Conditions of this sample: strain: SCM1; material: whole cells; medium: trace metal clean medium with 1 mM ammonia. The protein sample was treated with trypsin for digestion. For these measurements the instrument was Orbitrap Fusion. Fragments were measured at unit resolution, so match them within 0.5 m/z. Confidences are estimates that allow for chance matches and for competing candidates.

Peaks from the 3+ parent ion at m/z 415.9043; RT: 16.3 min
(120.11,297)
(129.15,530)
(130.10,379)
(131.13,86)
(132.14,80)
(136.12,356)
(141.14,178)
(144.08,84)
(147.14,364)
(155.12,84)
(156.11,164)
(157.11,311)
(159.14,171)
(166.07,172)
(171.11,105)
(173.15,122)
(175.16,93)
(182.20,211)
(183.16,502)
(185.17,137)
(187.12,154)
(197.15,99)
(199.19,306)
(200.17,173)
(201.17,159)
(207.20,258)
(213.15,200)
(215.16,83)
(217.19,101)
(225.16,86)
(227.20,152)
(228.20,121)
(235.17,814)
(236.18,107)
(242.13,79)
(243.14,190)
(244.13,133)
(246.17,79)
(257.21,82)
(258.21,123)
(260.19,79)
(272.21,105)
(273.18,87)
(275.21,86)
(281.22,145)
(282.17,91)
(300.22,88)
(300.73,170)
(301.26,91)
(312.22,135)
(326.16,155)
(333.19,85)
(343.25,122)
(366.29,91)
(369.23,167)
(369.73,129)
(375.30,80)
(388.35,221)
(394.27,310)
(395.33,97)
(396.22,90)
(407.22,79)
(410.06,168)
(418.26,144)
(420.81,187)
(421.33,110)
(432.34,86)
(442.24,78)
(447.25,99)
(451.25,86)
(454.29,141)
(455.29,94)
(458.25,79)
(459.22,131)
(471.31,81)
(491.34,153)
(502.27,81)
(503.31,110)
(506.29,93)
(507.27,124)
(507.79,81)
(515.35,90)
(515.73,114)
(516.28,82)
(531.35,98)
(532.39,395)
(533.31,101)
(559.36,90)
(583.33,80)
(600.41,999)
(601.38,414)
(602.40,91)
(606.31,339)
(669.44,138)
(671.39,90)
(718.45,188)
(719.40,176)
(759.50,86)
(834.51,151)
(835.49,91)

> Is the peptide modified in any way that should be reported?
The answer is no.

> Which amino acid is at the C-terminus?
Lysine [K].

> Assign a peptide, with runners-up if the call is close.
QVAIPHPDLQK, probability 0.99

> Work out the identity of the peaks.
y5 600.41, y1-H2O 129.15, y5 13C 601.38, y1 147.14, b4-H2O 394.27, y3 388.35, y5^2 300.73, y6^2 369.23, y7 834.51, y4 503.31, b4-H2O 13C 395.33, y7 13C 835.49, y10^2 559.36, y2 275.21, b5-H2O^2 246.17

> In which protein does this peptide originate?
D-aminoacyl-tRNA deacylase (dtdA, A9A584), residues 94 to 104.